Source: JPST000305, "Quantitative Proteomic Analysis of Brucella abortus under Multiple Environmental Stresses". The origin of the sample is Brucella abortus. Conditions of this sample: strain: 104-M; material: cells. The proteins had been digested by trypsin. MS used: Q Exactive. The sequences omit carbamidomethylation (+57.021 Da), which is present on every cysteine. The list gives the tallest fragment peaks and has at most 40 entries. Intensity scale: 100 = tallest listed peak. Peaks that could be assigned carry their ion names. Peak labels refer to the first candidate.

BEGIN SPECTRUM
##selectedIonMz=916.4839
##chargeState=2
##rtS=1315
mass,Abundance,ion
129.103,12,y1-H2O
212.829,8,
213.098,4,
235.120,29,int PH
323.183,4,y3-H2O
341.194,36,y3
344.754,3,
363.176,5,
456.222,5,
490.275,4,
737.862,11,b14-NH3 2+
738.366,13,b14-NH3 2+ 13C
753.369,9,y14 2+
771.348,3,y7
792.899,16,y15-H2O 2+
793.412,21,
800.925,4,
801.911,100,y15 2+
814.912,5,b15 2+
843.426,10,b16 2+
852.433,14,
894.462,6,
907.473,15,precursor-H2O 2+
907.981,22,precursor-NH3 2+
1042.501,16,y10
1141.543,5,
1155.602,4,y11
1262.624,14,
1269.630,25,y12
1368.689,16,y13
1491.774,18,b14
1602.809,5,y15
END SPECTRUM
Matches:
* TKPHVNIGTIGHVDHGK with a sodium ion in place of a proton (+21.982 Da) (unlocalised) - fairly confident